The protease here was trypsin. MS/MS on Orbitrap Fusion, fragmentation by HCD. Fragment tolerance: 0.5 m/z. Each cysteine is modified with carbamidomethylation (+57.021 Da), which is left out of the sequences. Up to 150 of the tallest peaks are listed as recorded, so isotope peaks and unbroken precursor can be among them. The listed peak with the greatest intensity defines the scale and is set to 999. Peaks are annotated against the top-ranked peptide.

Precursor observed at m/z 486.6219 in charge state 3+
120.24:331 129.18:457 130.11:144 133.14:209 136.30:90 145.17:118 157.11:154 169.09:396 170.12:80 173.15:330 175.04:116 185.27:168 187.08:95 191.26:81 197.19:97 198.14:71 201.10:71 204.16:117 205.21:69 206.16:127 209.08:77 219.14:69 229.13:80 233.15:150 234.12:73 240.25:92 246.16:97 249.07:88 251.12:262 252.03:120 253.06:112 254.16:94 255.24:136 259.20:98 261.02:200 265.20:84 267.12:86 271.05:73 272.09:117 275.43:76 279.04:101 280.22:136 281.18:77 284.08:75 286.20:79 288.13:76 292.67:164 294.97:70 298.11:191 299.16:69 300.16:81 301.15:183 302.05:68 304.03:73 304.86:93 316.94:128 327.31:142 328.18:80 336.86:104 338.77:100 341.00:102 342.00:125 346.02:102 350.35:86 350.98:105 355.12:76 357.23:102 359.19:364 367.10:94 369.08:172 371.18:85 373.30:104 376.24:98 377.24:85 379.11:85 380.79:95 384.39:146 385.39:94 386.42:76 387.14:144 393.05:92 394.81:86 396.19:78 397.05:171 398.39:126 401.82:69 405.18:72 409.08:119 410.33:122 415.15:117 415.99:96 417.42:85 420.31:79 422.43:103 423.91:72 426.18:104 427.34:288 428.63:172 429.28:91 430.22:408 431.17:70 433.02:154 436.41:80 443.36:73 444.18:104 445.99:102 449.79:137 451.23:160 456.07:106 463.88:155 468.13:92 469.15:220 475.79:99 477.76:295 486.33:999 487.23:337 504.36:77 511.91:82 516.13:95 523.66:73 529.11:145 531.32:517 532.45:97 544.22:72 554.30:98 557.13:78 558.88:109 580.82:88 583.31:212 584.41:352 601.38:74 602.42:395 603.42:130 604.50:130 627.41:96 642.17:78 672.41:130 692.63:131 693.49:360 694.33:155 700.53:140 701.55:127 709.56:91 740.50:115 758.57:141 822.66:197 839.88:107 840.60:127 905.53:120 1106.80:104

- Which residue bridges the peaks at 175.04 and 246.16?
  It works out to 71.12, which fits alanine (A) (residue mass 71.04).

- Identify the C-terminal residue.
  Arginine (R)

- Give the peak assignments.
  imm F	120.24
a(2)	129.18
b(2) or y(1)-H2O	157.11
y(1)	175.04
y(2)	246.16
y(3)	359.19
b(9)²⁺	428.63
y(4)	430.22
y(4) iso1	431.17
y(5)	531.32
y(5) iso1	532.45
y(6)	602.42
y(6) iso1	603.42
b(7)	700.53
y(8)	758.57
y(9)	905.53

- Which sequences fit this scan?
  GVPVTVFGVATALAR - 99%